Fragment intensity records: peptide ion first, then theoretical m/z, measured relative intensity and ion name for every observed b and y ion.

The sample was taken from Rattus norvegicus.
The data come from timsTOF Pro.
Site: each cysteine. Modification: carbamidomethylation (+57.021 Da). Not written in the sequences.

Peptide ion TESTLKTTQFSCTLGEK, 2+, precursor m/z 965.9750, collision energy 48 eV
231.098 69 b2
333.177 43 y3
419.177 47 b4
446.261 53 y4
547.309 47 y5
660.356 7 b6
707.339 28 y6
794.371 53 y7
941.440 100 y8
990.510 16 b9
1512.773 33 y13

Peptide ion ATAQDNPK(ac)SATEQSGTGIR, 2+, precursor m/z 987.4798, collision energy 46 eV
345.224 45 y3
372.188 100 b4
446.272 89 y4
487.215 50 b5
503.294 36 y5
590.326 41 y6
601.258 38 b6
698.310 51 b7
718.384 47 y7
847.427 32 y8
868.416 36 b8
948.474 34 y9
955.448 16 b9
1019.512 34 y10
1026.485 37 b10
1106.544 41 y11
1127.533 47 b11
1256.575 36 b12
1276.649 43 y12
1373.702 29 y13
1487.745 6 y14
1602.772 36 y15

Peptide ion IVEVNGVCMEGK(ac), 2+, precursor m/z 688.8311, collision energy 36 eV
213.160 43 b2
246.145 44 y2
342.202 40 b3
375.187 60 y3
441.271 53 b4
506.228 22 y4
555.314 76 b5
612.335 36 b6
666.259 100 y5
711.404 46 b7
765.327 29 y6
822.348 41 y7
936.391 42 y8
1002.475 32 b9
1035.460 37 y9
1131.517 25 b10

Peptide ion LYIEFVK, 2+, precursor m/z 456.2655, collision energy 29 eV
246.181 12 y2
277.155 61 b2
393.250 27 y3
522.292 54 y4
635.376 49 y5
798.440 100 y6

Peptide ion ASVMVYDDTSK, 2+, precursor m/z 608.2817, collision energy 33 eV
258.145 68 b3
389.185 41 b4
488.254 43 b5
565.246 90 y5
728.310 81 y6
827.378 47 y7
958.419 100 y8
1057.487 70 y9

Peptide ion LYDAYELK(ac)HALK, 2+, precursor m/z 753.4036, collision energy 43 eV
260.197 14 y2
277.155 36 b2
331.234 25 y3
392.182 100 b3
463.219 60 b4
468.293 74 y4
626.282 17 b5
638.398 36 y5
751.482 82 y6
755.325 18 b6
868.409 14 b7
880.525 69 y7
1038.514 7 b8
1043.588 40 y8
1114.625 38 y9
1175.573 3 b9
1229.652 44 y10
1246.610 6 b10
1359.694 12 b11
1392.716 13 y11

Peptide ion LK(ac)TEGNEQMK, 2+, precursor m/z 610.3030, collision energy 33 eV
278.153 11 y2
284.197 35 b2
385.245 14 b3
406.212 14 y3
514.287 6 b4
535.254 20 y4
571.309 14 b5
649.297 13 y5
685.352 13 b6
706.319 56 y6
814.394 11 b7
835.361 50 y7
936.409 100 y8
942.453 25 b8
1073.493 6 b9
1106.515 13 y9

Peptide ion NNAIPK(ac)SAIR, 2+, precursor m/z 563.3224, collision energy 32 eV
229.093 16 b2
288.203 10 y2
300.130 24 b3
359.240 11 y3
413.214 21 b4
446.272 8 y4
510.267 13 b5
616.378 8 y5
713.430 100 y6
826.515 22 y7
838.442 5 b8
897.552 8 y8

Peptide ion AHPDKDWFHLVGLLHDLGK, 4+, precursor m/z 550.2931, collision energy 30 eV
209.103 39 b2
317.218 41 y3
398.240 21 y7^2
432.245 47 y4
476.285 23 y9^2
499.230 16 b8^2
532.827 38 y10^2
549.278 15 b5
567.759 40 b9^2
569.304 37 y5
601.356 33 y11^2
624.301 55 b10^2
664.305 34 b6
673.836 27 b11^2
674.890 19 y12^2
682.388 36 y6
702.346 28 b12^2
758.888 31 b13^2
795.472 17 y7
815.430 22 b14^2
825.444 29 y14^2
850.384 3 b7
852.494 100 y8
889.491 35 y15^2
947.005 33 y16^2
951.562 22 y9
997.453 19 b8
1064.646 20 y10
1201.705 26 y11
1348.774 22 y12
1649.880 13 y14

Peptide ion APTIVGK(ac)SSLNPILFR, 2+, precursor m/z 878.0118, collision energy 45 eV
270.145 100 b3
322.187 74 y2
383.229 52 b4
435.271 68 y3
482.297 85 b5
539.319 82 b6
645.408 85 y5
709.424 63 b7
759.451 63 y6
796.456 39 b8
872.535 43 y7
883.488 58 b9
959.567 46 y8
996.572 68 b10
1046.599 72 y9
1110.615 66 b11
1216.705 24 y10
1273.726 51 y11
1372.795 64 y12

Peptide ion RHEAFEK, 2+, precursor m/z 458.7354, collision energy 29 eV
276.155 71 y2
294.167 91 b2
423.210 8 b3
423.224 60 y3
494.247 49 b4
494.261 82 y4
623.304 44 y5
641.315 44 b5
770.358 100 b6

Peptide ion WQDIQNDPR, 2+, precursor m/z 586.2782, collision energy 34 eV
272.172 93 y2
315.145 35 b2
430.172 45 b3
629.300 100 y5
671.315 27 b5
742.384 17 y6
857.411 68 y7
900.385 34 b7
985.470 20 y8

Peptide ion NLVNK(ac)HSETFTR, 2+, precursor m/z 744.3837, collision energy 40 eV
228.134 35 b2
327.203 32 b3
423.235 60 y3
441.246 46 b4
524.283 58 y4
611.351 27 b5
653.325 36 y5
740.357 52 y6
748.410 28 b6
835.442 34 b7
877.416 100 y7
964.485 27 b8
1047.522 32 y8
1161.565 44 y9
1260.633 25 y10

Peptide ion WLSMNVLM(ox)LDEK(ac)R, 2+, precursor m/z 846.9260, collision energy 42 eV
300.171 46 b2
345.224 52 y2
387.203 53 b3
474.267 35 y3
518.243 45 b4
589.294 100 y4
632.286 44 b5
702.378 70 y5
731.354 60 b6
844.439 41 b7
849.413 97 y6
962.498 73 y7
991.474 24 b8
1061.566 44 y8
1104.558 25 b9
1175.609 47 y9
1219.585 5 b10
1306.649 22 y10
1393.681 52 y11
1506.766 23 y12